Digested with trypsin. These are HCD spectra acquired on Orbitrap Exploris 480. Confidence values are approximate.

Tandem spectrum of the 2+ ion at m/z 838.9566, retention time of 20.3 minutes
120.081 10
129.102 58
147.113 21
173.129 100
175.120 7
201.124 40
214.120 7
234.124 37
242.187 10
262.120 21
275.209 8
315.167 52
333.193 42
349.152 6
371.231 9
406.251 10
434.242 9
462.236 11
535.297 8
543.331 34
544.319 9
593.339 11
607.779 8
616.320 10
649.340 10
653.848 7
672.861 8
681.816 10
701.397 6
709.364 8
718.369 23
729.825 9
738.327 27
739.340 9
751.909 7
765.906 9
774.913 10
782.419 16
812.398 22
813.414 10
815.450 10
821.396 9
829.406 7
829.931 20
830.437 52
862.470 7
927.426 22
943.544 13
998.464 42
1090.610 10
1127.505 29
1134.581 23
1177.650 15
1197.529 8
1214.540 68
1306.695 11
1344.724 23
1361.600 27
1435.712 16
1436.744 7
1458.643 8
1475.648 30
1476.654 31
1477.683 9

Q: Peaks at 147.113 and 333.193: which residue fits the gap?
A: The two peaks differ by 186.080; this matches tryptophan (W), residue mass 186.079.

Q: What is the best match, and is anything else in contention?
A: LKEESFKNSAPIWK [almost certain, 99%]

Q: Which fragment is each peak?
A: 120.081: immonium F | 129.102: y1-H2O | 147.113: y1 | 242.187: b2 | 333.193: y2 | 371.231: b3 | 543.331: y4 | 616.320: b11^2 | 653.848: y11^2 | 672.861: b12^2 | 701.397: y6 | 709.364: y12-H2O^2 | 718.369: y12^2 | 765.906: b13^2 | 782.419: y13^2 | 815.450: y7 | 830.437: precursor-NH3^2 | 862.470: b7 | 943.544: y8 | 1090.610: y9 | 1134.581: b10 | 1177.650: y10 | 1306.695: y11 | 1344.724: b12 | 1435.712: y12

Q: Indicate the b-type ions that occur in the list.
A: b2, b3, b7, b10, b11, b12 and b13.

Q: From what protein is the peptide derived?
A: Large ribosomal subunit protein eL18 (rpl18e, Q6LXM7, Methanococcus maripaludis), residues 18 to 31.